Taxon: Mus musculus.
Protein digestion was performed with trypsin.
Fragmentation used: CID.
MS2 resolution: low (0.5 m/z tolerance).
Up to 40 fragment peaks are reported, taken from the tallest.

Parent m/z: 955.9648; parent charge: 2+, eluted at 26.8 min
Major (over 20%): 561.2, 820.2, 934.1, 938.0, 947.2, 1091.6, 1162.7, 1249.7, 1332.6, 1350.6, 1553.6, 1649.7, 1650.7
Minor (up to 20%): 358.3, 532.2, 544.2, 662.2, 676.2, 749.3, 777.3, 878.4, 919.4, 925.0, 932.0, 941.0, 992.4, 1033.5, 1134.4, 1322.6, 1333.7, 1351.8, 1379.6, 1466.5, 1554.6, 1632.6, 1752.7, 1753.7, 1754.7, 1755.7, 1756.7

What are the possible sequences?
(+229.16)-QSSGSTTNVASTPSDSR (secure)

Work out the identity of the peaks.
y5 = 561.2 | y6 = 662.2 | y7 = 749.3 | y8 = 820.2 | y9 = 919.4 | y10 = 1033.5 | y11 = 1134.4 | y13 = 1322.6 | y14 = 1379.6 | y15 = 1466.5 | y16 = 1553.6 | b1 = 358.3 | b3 = 532.2 | b5 = 676.2 | b6 = 777.3 | b7 = 878.4 | b8 = 992.4 | b9 = 1091.6 | b10 = 1162.7 | b11 = 1249.7 | b12 = 1350.6 | b15 = 1649.7 | y5-NH3 = 544.2 | b12-H2O = 1332.6 | b15-NH3 = 1632.6 | p-H2O++ = 947.2 | b12 isotope = 1351.8 | y16 isotope = 1554.6 | b15 isotope = 1650.7